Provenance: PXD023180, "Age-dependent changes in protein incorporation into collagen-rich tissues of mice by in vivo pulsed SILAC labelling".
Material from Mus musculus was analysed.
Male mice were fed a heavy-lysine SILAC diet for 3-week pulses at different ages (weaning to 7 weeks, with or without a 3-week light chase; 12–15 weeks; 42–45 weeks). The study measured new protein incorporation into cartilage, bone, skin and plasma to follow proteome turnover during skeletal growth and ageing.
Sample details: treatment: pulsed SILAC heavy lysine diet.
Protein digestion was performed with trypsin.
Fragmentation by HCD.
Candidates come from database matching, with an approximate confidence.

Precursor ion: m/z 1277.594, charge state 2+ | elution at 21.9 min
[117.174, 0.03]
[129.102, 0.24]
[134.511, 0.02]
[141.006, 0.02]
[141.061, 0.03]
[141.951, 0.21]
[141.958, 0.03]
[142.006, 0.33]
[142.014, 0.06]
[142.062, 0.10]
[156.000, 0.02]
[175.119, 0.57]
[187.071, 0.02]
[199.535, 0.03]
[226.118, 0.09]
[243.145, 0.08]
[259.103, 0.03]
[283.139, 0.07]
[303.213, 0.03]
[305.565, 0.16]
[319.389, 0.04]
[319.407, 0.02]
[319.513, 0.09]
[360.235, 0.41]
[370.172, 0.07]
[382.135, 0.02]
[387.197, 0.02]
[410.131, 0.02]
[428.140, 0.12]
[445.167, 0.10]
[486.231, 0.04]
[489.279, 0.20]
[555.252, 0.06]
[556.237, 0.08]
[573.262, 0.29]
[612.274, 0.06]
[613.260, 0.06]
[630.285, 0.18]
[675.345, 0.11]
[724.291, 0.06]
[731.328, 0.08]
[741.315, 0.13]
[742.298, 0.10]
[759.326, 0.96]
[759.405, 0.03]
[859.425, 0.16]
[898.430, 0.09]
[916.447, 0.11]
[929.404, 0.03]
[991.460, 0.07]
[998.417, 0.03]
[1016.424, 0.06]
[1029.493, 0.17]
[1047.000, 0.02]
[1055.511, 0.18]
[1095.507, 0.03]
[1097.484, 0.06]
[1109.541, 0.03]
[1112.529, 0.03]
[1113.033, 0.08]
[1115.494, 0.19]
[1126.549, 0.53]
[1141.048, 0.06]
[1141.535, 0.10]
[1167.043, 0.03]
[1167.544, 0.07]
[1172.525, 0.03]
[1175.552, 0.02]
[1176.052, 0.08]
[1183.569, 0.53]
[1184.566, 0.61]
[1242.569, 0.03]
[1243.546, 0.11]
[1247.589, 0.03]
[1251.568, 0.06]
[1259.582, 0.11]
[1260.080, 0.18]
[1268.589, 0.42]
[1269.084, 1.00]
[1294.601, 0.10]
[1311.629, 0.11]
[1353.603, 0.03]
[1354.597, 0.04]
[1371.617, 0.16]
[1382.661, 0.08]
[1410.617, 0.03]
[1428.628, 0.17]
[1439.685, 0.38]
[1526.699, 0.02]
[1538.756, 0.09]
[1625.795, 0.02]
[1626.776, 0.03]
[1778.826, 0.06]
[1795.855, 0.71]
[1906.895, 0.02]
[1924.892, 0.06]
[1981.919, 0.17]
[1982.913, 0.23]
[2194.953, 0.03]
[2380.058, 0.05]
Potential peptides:
  GESGNKGEP(ox)GSVGAQGPP(ox)GPSGEEGKR	likely, 75%
Assignments: y1 175.119, b2 187.071, int. NK 243.145, int. SGN 259.103, int. QGP 283.139, y2 303.213, y3 360.235, int. SGNK 387.197, b5-NH3 428.140, b5 445.167, y4 489.279, b6-H2O 555.252, b6-NH3 556.237, b6 573.262, b7-H2O 612.274, b7-NH3 613.260, b7 630.285, y6 675.345, a8 731.328, b8-H2O 741.315, b8-NH3 742.298, b8 759.326, y8 859.425, y19++ 898.430, y9 916.447, b10 929.404, y21++ 991.460, b11-H2O 998.417, b11 1016.424, y10 1029.493, y22-NH3++ 1047.000, y22++ 1055.511, b12-H2O 1097.484, y23++ 1112.529, b12 1115.494, y11 1126.549, y24++ 1141.048, b13 1172.525, y25-H2O++ 1175.552, y25-NH3++ 1176.052, y12 1183.569, y25++ 1184.566, b14 1243.546, prec-H2O++ 1268.589, prec-NH3++ 1269.084, y13-NH3 1294.601, y13 1311.629, b15-H2O 1353.603, b15-NH3 1354.597, b15 1371.617, y14 1382.661, b16-H2O 1410.617, b16 1428.628, y15 1439.685, y16 1538.756, y17 1625.795, y19-NH3 1778.826, y19 1795.855, y20-H2O 1906.895, y20 1924.892, y21 1981.919, y21 isotope 1982.913, b24 2194.953, b26 2380.058